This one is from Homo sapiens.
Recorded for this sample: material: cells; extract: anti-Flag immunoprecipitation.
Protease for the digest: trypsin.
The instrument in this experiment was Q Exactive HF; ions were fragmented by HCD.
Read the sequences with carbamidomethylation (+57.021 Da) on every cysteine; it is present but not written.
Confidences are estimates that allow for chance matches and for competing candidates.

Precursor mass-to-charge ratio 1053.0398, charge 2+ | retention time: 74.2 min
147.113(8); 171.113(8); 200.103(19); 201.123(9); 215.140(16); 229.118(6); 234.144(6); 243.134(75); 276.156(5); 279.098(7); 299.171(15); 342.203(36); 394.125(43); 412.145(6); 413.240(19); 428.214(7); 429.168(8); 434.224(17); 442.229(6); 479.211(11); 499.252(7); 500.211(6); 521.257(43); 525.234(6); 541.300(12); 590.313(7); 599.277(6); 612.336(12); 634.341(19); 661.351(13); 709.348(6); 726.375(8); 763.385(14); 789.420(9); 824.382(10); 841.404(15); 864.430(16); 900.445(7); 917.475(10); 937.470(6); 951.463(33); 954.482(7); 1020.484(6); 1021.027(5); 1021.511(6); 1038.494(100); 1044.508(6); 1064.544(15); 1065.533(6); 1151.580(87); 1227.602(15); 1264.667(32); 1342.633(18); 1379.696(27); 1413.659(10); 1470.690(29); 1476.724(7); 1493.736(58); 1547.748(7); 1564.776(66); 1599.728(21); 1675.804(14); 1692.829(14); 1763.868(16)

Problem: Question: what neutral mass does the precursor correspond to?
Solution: 2104.065 Da, calculated as (m/z − 1.00728) × 2.

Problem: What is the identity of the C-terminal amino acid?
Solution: K (lysine).

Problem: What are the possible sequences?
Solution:
* IEVAQANDIISSTEISSAEK - almost certain

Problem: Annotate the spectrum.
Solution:
y1 147.11
y2 276.16
y4 434.22
y5 521.26
y6 634.34
y7 763.39
y8 864.43
y9 951.46
y10 1038.49
y11 1151.58
y12 1264.67
y13 1379.70
y14 1493.74
y15 1564.78
y16 1692.83
y17 1763.87
b2 243.13
b3 342.20
b4 413.24
b5 541.30
b6 612.34
b7 726.38
b8 841.40
b9 954.48
y10-H2O 1020.48
y14-NH3 1476.72
y15-NH3 1547.75
y16-NH3 1675.80
b7-NH3 709.35
b8-NH3 824.38
b9-NH3 937.47
a2 215.14
VA internal 171.11
AQ internal 200.10
IS internal 201.12
EV internal 229.12
VAQ internal 299.17
EVAQ internal 428.21

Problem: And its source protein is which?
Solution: Microtubule-associated protein 4 (MAP4, P27816), residues 416 to 435.

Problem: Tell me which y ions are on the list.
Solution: y1, y2, y4, y5, y6, y7, y8, y9, y10, y11, y12, y13, y14, y15, y16 and y17.

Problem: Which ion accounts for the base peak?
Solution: The ion at m/z 1038.494 is y10, corresponding to the last 10 residues (SSTEISSAEK), charge 1+.

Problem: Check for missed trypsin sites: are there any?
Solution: No, none.